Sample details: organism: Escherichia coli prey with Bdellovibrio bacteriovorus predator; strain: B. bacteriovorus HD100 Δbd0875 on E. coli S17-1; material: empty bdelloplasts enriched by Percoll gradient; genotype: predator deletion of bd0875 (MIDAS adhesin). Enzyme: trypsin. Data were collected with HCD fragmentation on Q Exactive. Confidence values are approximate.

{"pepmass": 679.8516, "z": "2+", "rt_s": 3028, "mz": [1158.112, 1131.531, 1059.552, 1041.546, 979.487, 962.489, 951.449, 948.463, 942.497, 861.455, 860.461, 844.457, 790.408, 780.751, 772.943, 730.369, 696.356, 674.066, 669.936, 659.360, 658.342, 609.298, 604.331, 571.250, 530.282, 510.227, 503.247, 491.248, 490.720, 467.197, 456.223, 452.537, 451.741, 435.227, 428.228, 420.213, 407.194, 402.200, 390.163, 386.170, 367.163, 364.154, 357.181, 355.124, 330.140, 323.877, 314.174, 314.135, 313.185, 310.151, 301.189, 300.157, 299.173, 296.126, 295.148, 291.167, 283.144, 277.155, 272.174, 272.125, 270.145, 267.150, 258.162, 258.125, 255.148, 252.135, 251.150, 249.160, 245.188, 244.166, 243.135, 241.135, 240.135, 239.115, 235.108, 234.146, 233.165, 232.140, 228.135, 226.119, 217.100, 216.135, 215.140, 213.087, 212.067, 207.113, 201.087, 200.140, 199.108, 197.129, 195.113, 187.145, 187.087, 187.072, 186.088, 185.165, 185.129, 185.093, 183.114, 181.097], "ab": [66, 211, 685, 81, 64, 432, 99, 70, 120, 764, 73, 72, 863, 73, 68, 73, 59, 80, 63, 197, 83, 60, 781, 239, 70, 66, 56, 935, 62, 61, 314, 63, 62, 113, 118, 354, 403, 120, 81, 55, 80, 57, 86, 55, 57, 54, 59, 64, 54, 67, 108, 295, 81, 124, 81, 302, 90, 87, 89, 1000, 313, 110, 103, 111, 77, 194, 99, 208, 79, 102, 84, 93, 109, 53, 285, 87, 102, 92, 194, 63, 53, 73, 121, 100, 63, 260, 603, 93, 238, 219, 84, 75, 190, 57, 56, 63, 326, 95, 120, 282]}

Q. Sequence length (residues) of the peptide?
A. 13 amino acid residues.

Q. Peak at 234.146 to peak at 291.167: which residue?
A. The spacing of 57.021 matches glycine (G), whose residue mass is 57.021.

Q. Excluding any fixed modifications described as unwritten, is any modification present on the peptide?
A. No.

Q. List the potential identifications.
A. IADPTAWIAEGSK
Conf.: almost certain, 99%
Other contenders: -

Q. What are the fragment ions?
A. y5 at 491.248; y7 at 790.408; y6 at 604.331; y8 at 861.455; y10 at 1059.552; y9 at 962.489; y4 at 420.213; b2 at 185.129; int(PTAW) at 456.223; int(PTA) at 270.145; y3 at 291.167; b3 at 300.157; int(PTA-H2O) at 252.135; int(DPT-H2O) at 296.126; y4-H2O at 402.200; y2 at 234.146; y10-H2O at 1041.546; y2-H2O at 216.135; y10²⁺ at 530.282; int(DPT) at 314.135; int(IAE) at 314.174

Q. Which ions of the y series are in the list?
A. y2, y3, y4, y5, y6, y7, y8, y9 and y10.

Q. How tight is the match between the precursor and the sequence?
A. The calculated value is m/z 679.8512, and the resulting error is +0.6 ppm.